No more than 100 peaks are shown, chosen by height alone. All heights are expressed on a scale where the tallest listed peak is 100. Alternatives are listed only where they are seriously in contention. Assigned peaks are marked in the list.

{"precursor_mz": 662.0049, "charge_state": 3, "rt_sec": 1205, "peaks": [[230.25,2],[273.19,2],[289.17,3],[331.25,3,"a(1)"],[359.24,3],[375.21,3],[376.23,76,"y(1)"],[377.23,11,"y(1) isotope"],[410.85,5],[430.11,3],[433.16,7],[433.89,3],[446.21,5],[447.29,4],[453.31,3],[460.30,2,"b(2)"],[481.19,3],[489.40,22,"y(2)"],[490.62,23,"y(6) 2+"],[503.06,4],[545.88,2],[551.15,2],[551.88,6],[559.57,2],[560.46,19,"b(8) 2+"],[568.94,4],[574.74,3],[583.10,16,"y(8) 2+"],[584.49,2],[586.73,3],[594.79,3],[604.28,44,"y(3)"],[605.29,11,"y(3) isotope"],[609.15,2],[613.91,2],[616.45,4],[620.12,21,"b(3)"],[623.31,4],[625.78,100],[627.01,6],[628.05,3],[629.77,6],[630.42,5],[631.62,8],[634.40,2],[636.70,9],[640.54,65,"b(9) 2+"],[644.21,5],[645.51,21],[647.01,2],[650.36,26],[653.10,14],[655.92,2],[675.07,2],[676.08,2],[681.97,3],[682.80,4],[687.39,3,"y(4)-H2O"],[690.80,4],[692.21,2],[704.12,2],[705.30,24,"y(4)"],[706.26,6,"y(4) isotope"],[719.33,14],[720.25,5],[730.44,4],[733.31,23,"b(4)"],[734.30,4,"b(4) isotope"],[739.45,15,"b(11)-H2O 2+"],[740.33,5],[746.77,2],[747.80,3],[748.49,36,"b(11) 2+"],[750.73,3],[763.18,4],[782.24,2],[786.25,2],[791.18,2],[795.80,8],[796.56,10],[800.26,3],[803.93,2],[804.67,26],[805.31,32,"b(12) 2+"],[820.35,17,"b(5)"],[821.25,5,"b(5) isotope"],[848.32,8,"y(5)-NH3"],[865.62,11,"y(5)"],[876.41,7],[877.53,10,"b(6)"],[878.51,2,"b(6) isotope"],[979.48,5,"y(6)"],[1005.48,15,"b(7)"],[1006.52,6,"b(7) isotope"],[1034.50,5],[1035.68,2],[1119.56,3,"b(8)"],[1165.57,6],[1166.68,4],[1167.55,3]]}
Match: (+229.16)-ETC(+57.02)LSGQNC(+57.02)TDIK(+229.16) (confidence 99%)
Modifications: a TMT 6/10/11-plex tag on the N-terminus, carbamidomethylation on C3, carbamidomethylation on C9 and a TMT 6/10/11-plex tag on K13; Calculated mass: 1982.9807 Da; Precursor error: +6.1 ppm; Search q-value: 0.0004; Measured neutral mass: 1982.993 Da

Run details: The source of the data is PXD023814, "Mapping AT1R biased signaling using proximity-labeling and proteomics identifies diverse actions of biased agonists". The sample was taken from Homo sapiens. Recorded for this sample: material: cells (streptavidin-enriched proximity-labeled proteins); genotype: doxycycline-inducible AT1R-APEX overexpression; extract: biotin-streptavidin enrichment; method: TMT multiplexed labeling, Orbitrap. Protease used: trypsin. Fragmentation method: CID. Fragments were measured at unit resolution, so match them within 0.5 m/z.